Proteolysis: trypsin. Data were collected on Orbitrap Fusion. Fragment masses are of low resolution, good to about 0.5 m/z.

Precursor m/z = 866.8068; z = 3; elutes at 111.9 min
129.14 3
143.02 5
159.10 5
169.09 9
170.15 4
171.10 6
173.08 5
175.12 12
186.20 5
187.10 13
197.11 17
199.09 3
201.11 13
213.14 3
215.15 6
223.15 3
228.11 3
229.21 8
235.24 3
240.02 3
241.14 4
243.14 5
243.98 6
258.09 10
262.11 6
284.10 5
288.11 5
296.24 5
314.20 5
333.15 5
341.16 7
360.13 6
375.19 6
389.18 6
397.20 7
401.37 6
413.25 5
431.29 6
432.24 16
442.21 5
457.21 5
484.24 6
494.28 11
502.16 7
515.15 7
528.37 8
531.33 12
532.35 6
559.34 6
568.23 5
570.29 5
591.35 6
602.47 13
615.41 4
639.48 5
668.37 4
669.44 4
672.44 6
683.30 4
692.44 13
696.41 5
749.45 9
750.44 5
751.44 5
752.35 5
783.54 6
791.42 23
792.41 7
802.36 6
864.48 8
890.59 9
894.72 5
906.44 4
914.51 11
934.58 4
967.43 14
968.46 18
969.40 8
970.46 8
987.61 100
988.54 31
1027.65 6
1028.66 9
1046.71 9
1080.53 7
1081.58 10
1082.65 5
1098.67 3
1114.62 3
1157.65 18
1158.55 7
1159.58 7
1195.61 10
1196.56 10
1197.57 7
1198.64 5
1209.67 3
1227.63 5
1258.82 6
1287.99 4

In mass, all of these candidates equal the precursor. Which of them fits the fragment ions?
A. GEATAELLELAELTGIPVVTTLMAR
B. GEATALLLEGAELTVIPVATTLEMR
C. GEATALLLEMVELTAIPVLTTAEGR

Option A, GEATAELLELAELTGIPVVTTLMAR. A count of matched b and y ions gives 19 for A, 6 for B and 6 for C.

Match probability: 99%
Fragment matches:
159.10,a2
169.09,b2-18
175.12,y1
187.10,b2
229.21,y2-17
258.09,b3
341.16,b4-18
494.28,y9^2+
531.33,a6
559.34,b6
591.35,y5
672.44,b7
692.44,y6
791.42,y7
792.41,y7 13C
890.59,y8
914.51,b9
987.61,y9
988.54,y9 13C
1027.65,b10
1081.58,b11-17
1098.67,b11
1157.65,y11
1158.55,y11 13C
1209.67,b12-18
1227.63,b12
1258.82,y12